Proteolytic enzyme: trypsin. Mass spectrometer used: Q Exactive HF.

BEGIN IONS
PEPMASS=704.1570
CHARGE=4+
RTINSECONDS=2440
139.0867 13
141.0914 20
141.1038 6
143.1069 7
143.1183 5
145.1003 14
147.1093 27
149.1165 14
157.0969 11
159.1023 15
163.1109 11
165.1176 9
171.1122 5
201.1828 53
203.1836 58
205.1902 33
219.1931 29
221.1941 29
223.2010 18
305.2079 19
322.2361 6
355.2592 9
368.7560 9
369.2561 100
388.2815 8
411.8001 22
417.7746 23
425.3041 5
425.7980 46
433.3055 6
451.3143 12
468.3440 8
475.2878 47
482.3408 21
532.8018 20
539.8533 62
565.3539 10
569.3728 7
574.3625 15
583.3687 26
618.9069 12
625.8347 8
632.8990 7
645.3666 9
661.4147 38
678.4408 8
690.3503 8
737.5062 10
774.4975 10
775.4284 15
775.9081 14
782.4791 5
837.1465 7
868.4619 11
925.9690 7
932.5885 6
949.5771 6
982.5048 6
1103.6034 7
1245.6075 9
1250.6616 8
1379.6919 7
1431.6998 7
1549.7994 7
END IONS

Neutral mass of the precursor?
The m/z less the proton mass (1.00728), all multiplied by 4, is 2812.599 Da.

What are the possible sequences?
  [iTRAQ8plex]-K[iTRAQ8plex]ILDSVGIEADDDRLNK[iTRAQ8plex]	confident, 99%

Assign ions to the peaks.
143.1183 = int GI-CO; 157.0969 = int VG; 171.1122 = int GI; 305.2079 = whole tag; 369.2561 = b(1)++; 417.7746 = y(4)++; 425.7980 = b(2)++; 433.3055 = y(1)-H2O; 451.3143 = y(1); 475.2878 = y(5)++; 482.3408 = b(3)++; 532.8018 = y(6)++; 539.8533 = b(4)++; 565.3539 = y(2); 574.3625 = b(5)-H2O++; 583.3687 = b(5)++; 625.8347 = y(8)++; 632.8990 = b(6)++; 661.4147 = b(7)++; 678.4408 = y(3); 690.3503 = y(9)++; 737.5062 = b(1); 782.4791 = b(9)++; 868.4619 = y(13)++; 925.9690 = y(14)++; 949.5771 = y(5); 982.5048 = y(15)++; 1250.6616 = y(8); 1379.6919 = y(9); 1549.7994 = y(11)